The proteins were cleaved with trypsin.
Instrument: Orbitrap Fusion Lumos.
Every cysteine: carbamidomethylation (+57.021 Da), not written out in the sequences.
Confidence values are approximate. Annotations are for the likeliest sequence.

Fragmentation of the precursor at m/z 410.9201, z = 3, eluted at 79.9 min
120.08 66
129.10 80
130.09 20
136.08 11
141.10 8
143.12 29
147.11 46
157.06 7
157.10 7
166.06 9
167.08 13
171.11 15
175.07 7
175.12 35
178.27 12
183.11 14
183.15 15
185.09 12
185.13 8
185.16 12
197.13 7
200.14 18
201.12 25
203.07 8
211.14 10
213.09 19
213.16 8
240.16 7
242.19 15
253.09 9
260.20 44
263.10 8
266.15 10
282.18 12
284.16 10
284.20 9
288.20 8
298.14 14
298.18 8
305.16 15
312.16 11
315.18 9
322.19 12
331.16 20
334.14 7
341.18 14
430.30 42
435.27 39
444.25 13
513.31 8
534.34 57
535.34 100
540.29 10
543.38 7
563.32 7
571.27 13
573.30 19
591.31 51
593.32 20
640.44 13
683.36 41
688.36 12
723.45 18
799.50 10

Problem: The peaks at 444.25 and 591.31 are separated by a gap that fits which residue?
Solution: They sit 147.06 apart, and that matches phenylalanine (F) (residue mass 147.07).

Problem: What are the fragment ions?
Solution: 147.11 y1+ +K, 260.20 y2+ +L, 430.30 y4+ +AV, 543.38 y5+ +I, 640.44 y6+ +P, 203.07 b2+ +SD, 444.25 b4+ +IK, 591.31 b5+ +F, 688.36 b6+ +P, 129.10 y1-H2O+, 130.09 y1-NH3+, 242.19 y2-H2O+, 298.14 b3-H2O+, 573.30 b5-H2O+, 175.07 a2+, 282.18 internal PIA, 284.20 internal IAV, 120.08 immonium F

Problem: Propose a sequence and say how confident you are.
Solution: SDIKFPIAVLK
Chance of being right: 99%
Other candidates: n/a

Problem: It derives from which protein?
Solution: Nucleoplasmin core domain-containing protein (g.9438, A0A1B6FT77, Cuerna arida), residues 72 to 82.